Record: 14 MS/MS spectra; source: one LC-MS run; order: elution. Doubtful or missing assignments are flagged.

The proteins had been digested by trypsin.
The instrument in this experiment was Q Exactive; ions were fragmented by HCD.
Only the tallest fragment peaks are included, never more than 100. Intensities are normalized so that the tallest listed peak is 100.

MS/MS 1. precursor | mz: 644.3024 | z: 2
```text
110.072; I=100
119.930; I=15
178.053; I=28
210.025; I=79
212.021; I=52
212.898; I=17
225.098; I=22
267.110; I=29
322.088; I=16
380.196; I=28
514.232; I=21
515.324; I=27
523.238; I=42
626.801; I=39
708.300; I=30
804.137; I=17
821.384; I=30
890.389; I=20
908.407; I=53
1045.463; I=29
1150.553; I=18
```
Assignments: y_6 at 708.300, y_7 at 821.384, y_8 at 908.407, y_9 at 1045.463, y_9++ at 523.238, b_3 at 380.196, y_8-H2O at 890.389, y_9-H2O++ at 514.232, HS internal at 225.098, EH internal at 267.110, imm. H at 110.072
Rank 1: IEHSLNC[Carbamidomethyl]GTEK (probable)
Chemical formula: C52H86N16O20S | Mass error: -1.7 ppm

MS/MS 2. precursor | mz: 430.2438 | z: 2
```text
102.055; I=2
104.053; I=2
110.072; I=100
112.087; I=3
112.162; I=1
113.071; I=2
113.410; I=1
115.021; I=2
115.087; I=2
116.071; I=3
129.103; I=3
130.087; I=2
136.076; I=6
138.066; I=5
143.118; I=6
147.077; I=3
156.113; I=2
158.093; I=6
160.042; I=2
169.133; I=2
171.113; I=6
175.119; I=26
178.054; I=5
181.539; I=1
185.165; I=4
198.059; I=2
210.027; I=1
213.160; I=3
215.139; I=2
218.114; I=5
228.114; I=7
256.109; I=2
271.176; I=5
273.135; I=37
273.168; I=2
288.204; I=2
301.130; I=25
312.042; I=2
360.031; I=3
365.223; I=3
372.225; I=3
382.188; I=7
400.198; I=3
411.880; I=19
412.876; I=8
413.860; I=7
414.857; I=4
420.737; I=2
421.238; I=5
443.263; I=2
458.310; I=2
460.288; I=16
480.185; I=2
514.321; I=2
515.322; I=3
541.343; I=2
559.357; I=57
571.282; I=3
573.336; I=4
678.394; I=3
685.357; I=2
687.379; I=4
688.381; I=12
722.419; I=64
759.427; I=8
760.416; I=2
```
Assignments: y_1 at 175.119, y_2 at 288.204, y_4 at 460.288, y_5 at 559.357, y_6 at 722.419, b_2 at 301.130, b_3 at 400.198, y_1-NH3 at 158.093, y_2-NH3 at 271.176, y_3-NH3 at 372.225, y_4-NH3 at 443.263, y_5-H2O at 541.343, b_3-H2O at 382.188, a_2 at 273.135, prec-H2O++ at 421.238, VA-CO internal at 143.118, VA internal at 171.113, TL internal at 215.139, imm. H at 110.072, imm. R-NH3 at 112.087, imm. Y at 136.076
Rank 1: HYVATLR (confident)
Chemical formula: C39H62N12O10 | Mass error: +2.2 ppm

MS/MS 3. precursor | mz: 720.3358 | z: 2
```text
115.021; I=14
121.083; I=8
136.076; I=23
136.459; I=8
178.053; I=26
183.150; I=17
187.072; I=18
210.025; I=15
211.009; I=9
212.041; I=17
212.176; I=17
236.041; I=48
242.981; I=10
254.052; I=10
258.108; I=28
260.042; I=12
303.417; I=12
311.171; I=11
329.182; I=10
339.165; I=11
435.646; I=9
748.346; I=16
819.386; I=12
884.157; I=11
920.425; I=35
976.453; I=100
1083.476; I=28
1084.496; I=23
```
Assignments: y_7 at 748.346, y_8 at 819.386, y_9 at 920.425, y_10 at 1083.476, b_2 at 187.072, b_3 at 258.108, b_4-H2O at 339.165, imm. Y at 136.076
Rank 1: EGAVYTAETAQGDK (probable)
Chemical formula: C60H94N16O25 | Mass error: -0.4 ppm

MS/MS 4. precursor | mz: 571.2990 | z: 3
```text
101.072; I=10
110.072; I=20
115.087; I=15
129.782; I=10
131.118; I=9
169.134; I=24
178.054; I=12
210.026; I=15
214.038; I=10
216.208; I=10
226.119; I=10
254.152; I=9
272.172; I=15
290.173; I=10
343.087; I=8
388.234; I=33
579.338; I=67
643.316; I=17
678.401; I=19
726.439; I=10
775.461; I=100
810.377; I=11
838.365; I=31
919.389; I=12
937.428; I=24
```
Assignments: y_2 at 272.172, y_5 at 579.338, y_5++ at 290.173, y_6 at 678.401, y_7 at 775.461, y_7++ at 388.234, b_7 at 838.365, a_7 at 810.377, PVG internal at 254.152, imm. Q at 101.072, imm. H at 110.072
Rank 1: IQEHSDQVPVGHIPR (probable)
Chemical formula: C74H118N24O23 | Mass error: -2.9 ppm

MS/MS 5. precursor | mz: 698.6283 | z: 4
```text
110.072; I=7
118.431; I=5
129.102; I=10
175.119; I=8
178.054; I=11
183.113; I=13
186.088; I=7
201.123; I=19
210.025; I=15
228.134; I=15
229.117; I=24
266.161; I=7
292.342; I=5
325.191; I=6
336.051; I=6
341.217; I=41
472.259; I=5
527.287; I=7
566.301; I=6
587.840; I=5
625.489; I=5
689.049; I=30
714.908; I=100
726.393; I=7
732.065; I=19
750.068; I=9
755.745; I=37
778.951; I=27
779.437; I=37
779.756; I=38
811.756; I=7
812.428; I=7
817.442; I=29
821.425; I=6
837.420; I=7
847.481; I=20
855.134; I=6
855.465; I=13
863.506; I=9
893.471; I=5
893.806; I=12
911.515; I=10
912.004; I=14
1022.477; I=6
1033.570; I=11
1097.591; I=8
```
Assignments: y_1 at 175.119, y_9 at 863.506, y_15++ at 714.908, y_16++ at 778.951, y_17++ at 847.481, y_18++ at 911.515, y_21+++ at 689.049, y_22++ at 1097.591, y_22+++ at 732.065, y_23+++ at 755.745, y_24+++ at 779.437, y_25+++ at 817.442, y_26+++ at 855.134, y_27+++ at 893.471, b_2 at 229.117, b_5 at 527.287, a_2 at 201.123, NA internal at 186.088, LN internal at 228.134, HK internal at 266.161, PASPGR internal at 566.301, imm. H at 110.072, y_26+++ isotope at 855.465, y_27+++ isotope at 893.806
Rank 1: LDLNAAESGVQHKPASPGRPLAAPPAAR (probable)
Chemical formula: C121H199N39O37 | Mass error: -1.7 ppm

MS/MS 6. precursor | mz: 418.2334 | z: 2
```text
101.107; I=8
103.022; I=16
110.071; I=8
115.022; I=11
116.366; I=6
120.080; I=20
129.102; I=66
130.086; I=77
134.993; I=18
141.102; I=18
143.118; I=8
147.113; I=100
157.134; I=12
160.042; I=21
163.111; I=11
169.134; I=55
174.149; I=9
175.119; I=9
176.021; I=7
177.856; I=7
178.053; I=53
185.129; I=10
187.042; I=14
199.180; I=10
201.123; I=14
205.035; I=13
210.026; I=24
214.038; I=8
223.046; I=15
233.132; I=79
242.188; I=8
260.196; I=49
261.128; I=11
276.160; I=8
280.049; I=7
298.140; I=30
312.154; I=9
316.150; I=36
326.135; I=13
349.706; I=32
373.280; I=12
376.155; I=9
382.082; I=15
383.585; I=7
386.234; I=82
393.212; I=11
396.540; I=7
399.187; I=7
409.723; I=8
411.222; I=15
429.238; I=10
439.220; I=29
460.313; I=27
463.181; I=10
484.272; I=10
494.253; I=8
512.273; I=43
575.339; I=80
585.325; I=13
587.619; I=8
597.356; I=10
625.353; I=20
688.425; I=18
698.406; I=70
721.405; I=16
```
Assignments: y_1 at 147.113, y_2 at 260.196, y_3 at 373.280, y_4 at 460.313, y_5 at 575.339, y_6 at 688.425, b_2 at 261.128, b_3 at 376.155, b_4 at 463.181, y_1-H2O at 129.102, y_1-NH3 at 130.086, y_2-H2O at 242.188, b_3-CH4SO at 312.154, b_4-CH4SO at 399.187, b_5-CH4SO at 512.273, b_6-CH4SO at 625.353, a_2 at 233.132, prec-CH4SO++ at 386.234, prec-NH3++ at 409.723, IDS-H2O internal at 298.140, IDS internal at 316.150, imm. K at 101.107
Rank 1: M[Oxidation]IDSLLK (confident)
Chemical formula: C36H66N8O12S | Mass error: +0.2 ppm

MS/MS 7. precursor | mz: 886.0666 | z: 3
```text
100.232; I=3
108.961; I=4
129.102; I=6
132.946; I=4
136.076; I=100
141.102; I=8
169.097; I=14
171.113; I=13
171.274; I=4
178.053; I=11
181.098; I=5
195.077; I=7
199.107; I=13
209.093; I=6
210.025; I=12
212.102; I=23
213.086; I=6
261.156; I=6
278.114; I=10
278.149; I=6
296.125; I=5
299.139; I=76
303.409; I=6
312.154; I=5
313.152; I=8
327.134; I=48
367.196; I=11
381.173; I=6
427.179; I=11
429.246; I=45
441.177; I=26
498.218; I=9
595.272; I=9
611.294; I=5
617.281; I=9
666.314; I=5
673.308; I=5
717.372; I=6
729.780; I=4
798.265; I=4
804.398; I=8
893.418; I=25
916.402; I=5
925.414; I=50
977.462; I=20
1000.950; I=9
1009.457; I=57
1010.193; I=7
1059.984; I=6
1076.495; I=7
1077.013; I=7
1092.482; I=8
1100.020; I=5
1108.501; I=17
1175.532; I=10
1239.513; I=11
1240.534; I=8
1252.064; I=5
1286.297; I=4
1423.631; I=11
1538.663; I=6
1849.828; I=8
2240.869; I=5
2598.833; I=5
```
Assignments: y_2 at 261.156, y_4 at 429.246, y_6 at 717.372, y_7 at 804.398, y_9 at 1092.482, y_10 at 1239.513, y_12 at 1423.631, y_13 at 1538.663, y_16 at 1849.828, y_16++ at 925.414, y_18++ at 1009.457, y_19++ at 1059.984, y_20++ at 1108.501, b_2 at 327.134, b_3 at 441.177, y_1-H2O at 129.102, y_10-CH4SO at 1175.532, y_16-CH4SO++ at 893.418, y_16-H2O++ at 916.402, y_18-CH4SO++ at 977.462, y_18-NH3++ at 1000.950, a_2 at 299.139, PA-CO internal at 141.102, PA internal at 169.097, PT-CO internal at 171.113, PT-H2O internal at 181.098, PT internal at 199.107, NP internal at 212.102, PD internal at 213.086, YN internal at 278.114, PDV internal at 312.154, NPT internal at 313.152, PTPA internal at 367.196, PDVD internal at 427.179, PDVDA internal at 498.218, PAPDVD internal at 595.272, imm. Y at 136.076
Rank 1: YYNPTPAPDVDAIM[Oxidation]C[Carbamidomethyl]QSC[Carbamidomethyl]KPANK (confident)
Chemical formula: C113H174N30O38S3 | Mass error: +0.5 ppm

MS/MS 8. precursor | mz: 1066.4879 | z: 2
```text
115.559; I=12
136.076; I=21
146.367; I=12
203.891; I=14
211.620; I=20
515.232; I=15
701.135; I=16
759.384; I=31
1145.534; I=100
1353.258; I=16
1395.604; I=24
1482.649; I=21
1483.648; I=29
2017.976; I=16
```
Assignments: y_7 at 759.384, y_11 at 1145.534, y_13 at 1395.604, y_14 at 1482.649, imm. Y at 136.076, y_14 isotope at 1483.648
Rank 1: VGGSYSVSSYPDSSPSEDLAK (possible)

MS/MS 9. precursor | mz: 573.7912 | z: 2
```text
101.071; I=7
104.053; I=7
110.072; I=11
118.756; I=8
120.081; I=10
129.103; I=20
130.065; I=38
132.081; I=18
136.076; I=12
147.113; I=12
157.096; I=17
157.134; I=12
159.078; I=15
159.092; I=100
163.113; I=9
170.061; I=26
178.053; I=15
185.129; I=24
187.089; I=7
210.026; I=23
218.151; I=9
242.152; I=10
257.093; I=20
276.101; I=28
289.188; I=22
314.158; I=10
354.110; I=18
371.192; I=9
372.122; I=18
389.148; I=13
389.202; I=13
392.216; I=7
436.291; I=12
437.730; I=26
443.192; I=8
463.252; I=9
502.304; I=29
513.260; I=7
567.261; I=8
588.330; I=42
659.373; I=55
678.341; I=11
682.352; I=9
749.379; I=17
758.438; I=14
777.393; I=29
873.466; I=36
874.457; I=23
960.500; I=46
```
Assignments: y_1 at 147.113, y_2 at 218.151, y_3 at 289.188, y_6 at 588.330, y_7 at 659.373, y_8 at 758.438, y_9 at 873.466, y_10 at 960.500, b_3 at 389.148, y_1-H2O at 129.103, AGL internal at 242.152, AGLE internal at 371.192, imm. W at 159.092
Rank 1: WSDVAGLEAAK (confident)
Chemical formula: C51H79N13O17 | Mass error: -3.3 ppm

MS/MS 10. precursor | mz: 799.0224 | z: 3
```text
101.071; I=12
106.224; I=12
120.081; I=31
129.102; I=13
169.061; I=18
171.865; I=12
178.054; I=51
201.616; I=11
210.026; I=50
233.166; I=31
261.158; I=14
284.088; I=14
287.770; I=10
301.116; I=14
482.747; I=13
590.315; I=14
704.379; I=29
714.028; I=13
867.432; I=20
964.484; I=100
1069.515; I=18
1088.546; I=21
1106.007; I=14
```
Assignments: y_5 at 590.315, y_6 at 704.379, y_7 at 867.432, y_8 at 964.484, y_8++ at 482.747, b_3 at 301.116, b_2-NH3 at 169.061, b_3-NH3 at 284.088, imm. Q at 101.071
Rank 1: GQDYGQGHWEC[Carbamidomethyl]LPYNQSSLR (probable)
Chemical formula: C103H147N31O34S | Mass error: +0.3 ppm

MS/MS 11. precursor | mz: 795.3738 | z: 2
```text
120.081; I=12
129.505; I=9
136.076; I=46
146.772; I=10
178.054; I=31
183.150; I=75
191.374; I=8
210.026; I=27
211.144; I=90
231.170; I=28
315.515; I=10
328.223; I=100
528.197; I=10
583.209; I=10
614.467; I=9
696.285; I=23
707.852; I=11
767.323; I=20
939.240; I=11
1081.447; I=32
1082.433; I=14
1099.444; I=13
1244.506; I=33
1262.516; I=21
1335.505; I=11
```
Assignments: y_2 at 231.170, y_3 at 328.223, b_6 at 696.285, b_7 at 767.323, b_12 at 1262.516, b_11-H2O at 1081.447, b_11-NH3 at 1082.433, b_12-H2O at 1244.506, PL-CO internal at 183.150, PL internal at 211.144, imm. Y at 136.076
Rank 1: NNHC[Carbamidomethyl]GIASSASYPLV (probable)
Chemical formula: C67H104N20O23S | Mass error: +1.7 ppm

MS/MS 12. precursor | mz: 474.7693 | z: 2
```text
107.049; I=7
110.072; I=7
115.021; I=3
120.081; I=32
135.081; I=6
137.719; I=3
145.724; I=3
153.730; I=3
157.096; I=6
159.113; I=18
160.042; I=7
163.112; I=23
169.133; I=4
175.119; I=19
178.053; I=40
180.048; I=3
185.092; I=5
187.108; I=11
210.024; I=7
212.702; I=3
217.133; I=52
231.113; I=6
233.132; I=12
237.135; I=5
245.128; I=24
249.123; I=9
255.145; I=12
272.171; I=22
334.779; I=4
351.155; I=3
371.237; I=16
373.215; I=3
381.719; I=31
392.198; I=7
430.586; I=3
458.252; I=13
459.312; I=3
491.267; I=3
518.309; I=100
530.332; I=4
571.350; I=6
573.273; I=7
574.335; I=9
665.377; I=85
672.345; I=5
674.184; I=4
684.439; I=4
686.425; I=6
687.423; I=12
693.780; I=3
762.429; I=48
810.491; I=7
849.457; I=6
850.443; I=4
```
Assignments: y_1 at 175.119, y_2 at 272.171, y_3 at 371.237, y_4 at 518.309, y_5 at 665.377, y_6 at 762.429, y_6++ at 381.719, y_7 at 849.457, b_2 at 187.108, y_2-NH3 at 255.145, a_2 at 159.113, SP-CO internal at 157.096, SP internal at 185.092, PF-CO internal at 217.133, PF internal at 245.128, PFF internal at 392.198, PFFV internal at 491.267, imm. F at 120.081
Rank 1: VSPFFVPR (confident)
Chemical formula: C47H69N11O10 | Mass error: +1.2 ppm

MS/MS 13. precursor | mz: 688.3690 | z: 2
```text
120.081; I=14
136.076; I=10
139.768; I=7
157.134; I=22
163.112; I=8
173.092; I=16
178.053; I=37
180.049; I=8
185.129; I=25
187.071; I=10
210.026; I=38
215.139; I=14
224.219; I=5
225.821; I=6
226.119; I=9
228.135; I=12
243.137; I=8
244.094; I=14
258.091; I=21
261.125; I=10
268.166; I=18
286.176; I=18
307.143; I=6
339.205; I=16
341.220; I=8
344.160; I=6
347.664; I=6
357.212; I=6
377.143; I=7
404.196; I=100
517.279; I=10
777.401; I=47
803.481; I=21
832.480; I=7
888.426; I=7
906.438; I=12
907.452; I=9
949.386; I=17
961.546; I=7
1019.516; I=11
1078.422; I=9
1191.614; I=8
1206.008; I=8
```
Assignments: y_2 at 307.143, y_3 at 404.196, y_4 at 517.279, y_6 at 777.401, y_7 at 906.438, y_8 at 1019.516, y_10 at 1191.614, b_2 at 185.129, b_3 at 286.176, b_4 at 357.212, y_7-H2O at 888.426, b_3-H2O at 268.166, b_4-H2O at 339.205, a_2 at 157.134, AT internal at 173.092, PC[Carbamidomethyl] internal at 258.091, PY internal at 261.125, imm. Y at 136.076
Rank 1: LATALEPYLPC[Carbamidomethyl]K (confident)
Chemical formula: C63H102N14O18S | Mass error: +1.3 ppm

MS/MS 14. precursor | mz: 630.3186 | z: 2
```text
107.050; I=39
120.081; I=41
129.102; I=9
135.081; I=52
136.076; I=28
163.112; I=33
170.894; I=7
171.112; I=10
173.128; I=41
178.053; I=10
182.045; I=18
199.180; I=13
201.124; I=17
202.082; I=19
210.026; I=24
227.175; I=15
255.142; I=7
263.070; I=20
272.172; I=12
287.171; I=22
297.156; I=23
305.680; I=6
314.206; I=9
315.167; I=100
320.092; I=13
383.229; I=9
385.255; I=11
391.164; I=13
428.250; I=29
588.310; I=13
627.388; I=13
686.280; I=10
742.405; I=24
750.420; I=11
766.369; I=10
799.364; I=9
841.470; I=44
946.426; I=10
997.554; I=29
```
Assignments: y_2 at 272.172, y_3 at 385.255, y_5 at 627.388, y_6 at 742.405, y_7 at 841.470, y_9 at 997.554, b_2 at 263.070, b_3 at 320.092, y_2-NH3 at 255.142, y_5-NH3++ at 305.680
Rank 1: DM[Oxidation]GVVDEILPR (confident)
Chemical formula: C53H90N14O19S | Mass error: -0.1 ppm